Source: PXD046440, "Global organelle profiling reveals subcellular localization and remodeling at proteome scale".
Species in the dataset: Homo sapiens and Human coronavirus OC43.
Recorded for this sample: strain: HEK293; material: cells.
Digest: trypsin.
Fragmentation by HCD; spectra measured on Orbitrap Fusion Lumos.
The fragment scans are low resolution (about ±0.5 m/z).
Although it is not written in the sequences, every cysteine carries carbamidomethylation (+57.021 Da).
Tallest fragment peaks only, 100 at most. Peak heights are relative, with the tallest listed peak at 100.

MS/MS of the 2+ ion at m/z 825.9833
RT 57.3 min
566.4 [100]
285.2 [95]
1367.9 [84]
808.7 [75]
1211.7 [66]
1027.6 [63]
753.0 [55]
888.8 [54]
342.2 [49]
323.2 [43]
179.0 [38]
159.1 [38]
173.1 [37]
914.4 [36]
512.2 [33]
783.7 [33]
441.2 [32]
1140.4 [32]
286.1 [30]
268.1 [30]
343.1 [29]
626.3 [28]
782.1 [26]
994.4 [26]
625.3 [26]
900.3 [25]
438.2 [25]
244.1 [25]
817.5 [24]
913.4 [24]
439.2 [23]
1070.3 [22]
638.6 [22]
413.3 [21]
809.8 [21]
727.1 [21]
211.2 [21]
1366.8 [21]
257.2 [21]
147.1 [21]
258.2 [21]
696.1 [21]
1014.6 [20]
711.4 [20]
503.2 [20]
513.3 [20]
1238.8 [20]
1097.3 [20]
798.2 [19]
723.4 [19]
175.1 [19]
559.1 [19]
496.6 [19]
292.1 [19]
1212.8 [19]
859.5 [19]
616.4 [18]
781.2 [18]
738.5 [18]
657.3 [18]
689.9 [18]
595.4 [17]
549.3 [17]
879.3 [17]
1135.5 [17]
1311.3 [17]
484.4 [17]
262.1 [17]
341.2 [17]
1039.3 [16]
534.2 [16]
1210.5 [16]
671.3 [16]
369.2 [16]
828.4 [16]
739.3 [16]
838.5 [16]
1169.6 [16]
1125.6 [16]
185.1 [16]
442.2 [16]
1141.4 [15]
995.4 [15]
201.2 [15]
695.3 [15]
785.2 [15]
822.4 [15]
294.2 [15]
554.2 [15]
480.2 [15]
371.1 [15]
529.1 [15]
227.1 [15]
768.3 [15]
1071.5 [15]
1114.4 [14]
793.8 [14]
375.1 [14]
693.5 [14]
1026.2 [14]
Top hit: FHGVAILSPLLNIEK
Conf.: 99%
Molecular formula: C78H127N19O20
Theoretical neutral mass: 1649.9505 Da
Precursor mass error: +1.0 ppm
Backbone bonds with an ion: 9 of 14
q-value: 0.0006
Protein: Centriolar coiled-coil protein of 110 kDa (CCP110, O43303)
Taxon: Homo sapiens
Order not fixed by the main ion series: F1-H2, S8-L10, N12-E14
Peak identities: {"y1": 147.1, "a2": 257.2, "b2": 285.2, "b3": 342.2, "b4": 441.2, "y4": 503.2, "b5": 512.2, "y5": 616.4, "b6": 625.3, "b7": 738.5, "y13": 1366.8}